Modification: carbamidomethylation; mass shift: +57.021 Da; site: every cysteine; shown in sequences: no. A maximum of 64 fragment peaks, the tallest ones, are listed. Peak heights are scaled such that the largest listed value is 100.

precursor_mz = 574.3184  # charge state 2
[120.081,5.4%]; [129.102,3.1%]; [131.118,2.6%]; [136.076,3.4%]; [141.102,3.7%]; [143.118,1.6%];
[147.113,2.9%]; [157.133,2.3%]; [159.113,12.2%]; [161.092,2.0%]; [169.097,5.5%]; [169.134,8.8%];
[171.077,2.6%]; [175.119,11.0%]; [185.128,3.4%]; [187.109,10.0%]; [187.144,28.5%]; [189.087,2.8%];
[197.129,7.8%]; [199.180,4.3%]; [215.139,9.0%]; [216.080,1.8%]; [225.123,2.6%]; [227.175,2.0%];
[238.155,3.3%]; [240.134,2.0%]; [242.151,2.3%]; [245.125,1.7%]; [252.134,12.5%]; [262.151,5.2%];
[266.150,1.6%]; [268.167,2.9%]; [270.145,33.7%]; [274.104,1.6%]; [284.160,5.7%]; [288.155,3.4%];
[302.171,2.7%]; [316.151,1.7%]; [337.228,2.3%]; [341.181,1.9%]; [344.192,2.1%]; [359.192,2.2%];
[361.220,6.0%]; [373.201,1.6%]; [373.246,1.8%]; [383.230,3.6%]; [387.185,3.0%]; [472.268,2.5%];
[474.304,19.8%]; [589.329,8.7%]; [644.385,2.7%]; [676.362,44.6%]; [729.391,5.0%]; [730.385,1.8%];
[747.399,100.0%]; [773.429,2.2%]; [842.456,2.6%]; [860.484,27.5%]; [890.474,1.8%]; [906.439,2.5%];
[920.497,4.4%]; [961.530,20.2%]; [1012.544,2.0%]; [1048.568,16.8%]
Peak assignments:
- 175.119: y1
- 262.151: y2
- 361.220: y3
- 474.304: y4
- 589.329: y5
- 676.362: y6
- 747.399: y7
- 860.484: y8
- 961.530: y9
- 1048.568: y10
- 187.109: b2
- 288.155: b3
- 245.125: y2-NH3
- 344.192: y3-NH3
- 729.391: y7-H2O
- 169.097: b2-H2O
- 270.145: b3-H2O
- 383.230: b4-H2O
- 159.113: a2
- 157.133: internal IA-CO
- 161.092: internal ST-CO
- 171.077: internal ST-H2O
- 185.128: internal IA
- 187.144: internal TI-CO
- 189.087: internal ST
- 197.129: internal TI-H2O
- 215.139: internal TI
- 274.104: internal ASD
- 284.160: internal STI-H2O
- 302.171: internal STI
- 316.151: internal SDI
- 387.185: internal IASD
Peptide matches: {"VSTIASDIVSR": "99%"}
PTMs: none
Mass error: -1.9 ppm
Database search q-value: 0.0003
From protein: Dedicator of cytokinesis protein 7 (DOCK7, Q96N67)
Protein positions: 1049-1059
Species: Homo sapiens
Residues the ladder does not order: none

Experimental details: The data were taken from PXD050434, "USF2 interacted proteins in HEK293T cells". The biological material was derived from Homo sapiens. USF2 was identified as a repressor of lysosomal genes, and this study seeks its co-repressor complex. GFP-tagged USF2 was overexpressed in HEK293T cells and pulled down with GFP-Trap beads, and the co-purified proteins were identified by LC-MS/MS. Experimental condition: strain: HEK293T; material: cells; genotype: overexpression of GFP-USF2; treatment: GFP-Trap pull-down (bait GFP-USF2); extract: GFP-Trap eluate. The peptides result from digestion with trypsin. The instrument in this experiment was Orbitrap Exploris 240; ions were fragmented by HCD.